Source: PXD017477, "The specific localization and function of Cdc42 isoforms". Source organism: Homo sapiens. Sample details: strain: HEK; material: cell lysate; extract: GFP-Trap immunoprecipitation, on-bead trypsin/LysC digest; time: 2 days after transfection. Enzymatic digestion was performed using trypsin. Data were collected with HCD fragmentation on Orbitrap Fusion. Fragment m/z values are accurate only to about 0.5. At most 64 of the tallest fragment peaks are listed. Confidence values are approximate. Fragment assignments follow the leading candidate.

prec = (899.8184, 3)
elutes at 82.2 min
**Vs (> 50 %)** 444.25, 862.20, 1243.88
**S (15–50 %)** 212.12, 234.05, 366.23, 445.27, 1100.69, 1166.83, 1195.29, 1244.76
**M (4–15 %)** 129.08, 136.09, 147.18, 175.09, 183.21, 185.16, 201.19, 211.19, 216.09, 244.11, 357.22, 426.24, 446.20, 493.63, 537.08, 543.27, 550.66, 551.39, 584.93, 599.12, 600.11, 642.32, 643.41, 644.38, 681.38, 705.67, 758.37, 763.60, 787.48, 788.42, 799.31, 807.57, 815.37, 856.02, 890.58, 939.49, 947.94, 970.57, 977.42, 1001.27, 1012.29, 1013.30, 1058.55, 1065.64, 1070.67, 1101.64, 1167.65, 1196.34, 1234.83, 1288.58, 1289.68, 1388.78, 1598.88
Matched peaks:
* 147.18 = y(1)
* 234.05 = y(2)
* 444.25 = y(4)
* 543.27 = y(5)
* 758.37 = y(7)
* 1058.55 = y(10)
* 1288.58 = y(12)
* 799.31 = y(15)++
* 856.02 = y(16)++
* 1013.30 = y(19)++
* 1166.83 = y(22)++
* 1195.29 = y(23)++
* 1243.88 = y(24)++
* 862.20 = y(25)+++
* 212.12 = b(3)
* 366.23 = b(5)
* 1100.69 = b(12)
* 550.66 = b(12)++
* 705.67 = b(15)++
* 129.08 = y(1)-H2O
* 216.09 = y(2)-H2O
* 426.24 = y(4)-H2O
* 1234.83 = y(24)-H2O++
* 445.27 = y(4) M+1
* 1101.64 = b(12) M+1
* 1289.68 = y(12) M+1
Rank 1: GGPPGPPISR[Methyl]GLPLVDDGGWNTVPISK (prob. 85%); or anything else (prob. 15%)
PTMs: methylation on R10
Intensity explained: 63%
Bonds covered: 14 of 26
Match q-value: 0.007
Protein's organism: Homo sapiens
Stretches of unproven order: P6-I8, S9-G11, P13-V15, G18-W20, N21-T22, P24-I25